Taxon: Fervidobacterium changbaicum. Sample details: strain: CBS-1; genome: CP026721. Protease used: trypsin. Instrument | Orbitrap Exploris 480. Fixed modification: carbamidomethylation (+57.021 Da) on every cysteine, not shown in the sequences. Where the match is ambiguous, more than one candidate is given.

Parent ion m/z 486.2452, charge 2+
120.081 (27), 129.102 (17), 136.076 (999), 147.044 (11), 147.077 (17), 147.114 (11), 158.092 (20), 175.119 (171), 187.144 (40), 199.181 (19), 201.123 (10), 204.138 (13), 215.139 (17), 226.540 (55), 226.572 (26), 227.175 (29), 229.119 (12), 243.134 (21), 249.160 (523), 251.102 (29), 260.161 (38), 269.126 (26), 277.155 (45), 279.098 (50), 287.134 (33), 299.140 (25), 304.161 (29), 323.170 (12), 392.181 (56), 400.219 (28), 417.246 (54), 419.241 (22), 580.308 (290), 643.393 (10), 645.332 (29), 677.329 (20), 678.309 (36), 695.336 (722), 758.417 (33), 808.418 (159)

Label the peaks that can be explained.
175.119 → y(1) +R
304.161 → y(2) +E
417.246 → y(3) +L
580.308 → y(4) +Y
695.336 → y(5) +D
808.418 → y(6) +I
277.155 → b(2) +YI
392.181 → b(3) +D
158.092 → y(1)-17
287.134 → y(2)-17
400.219 → y(3)-17
677.329 → y(5)-18
678.309 → y(5)-17
249.160 → a(2)
201.123 → int(ID-28)
215.139 → int(LE-28)
229.119 → int(ID)
243.134 → int(LE)
251.102 → int(DY-28)
279.098 → int(DY)
136.076 → imm. Y

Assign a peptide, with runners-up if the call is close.
YIDYLER (0.99)

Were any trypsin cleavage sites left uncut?
Missed cleavages: none.

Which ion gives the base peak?
m/z 136.076 corresponds to imm. Y, i.e. the immonium ion of tyrosine.

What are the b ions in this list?
b2 and b3.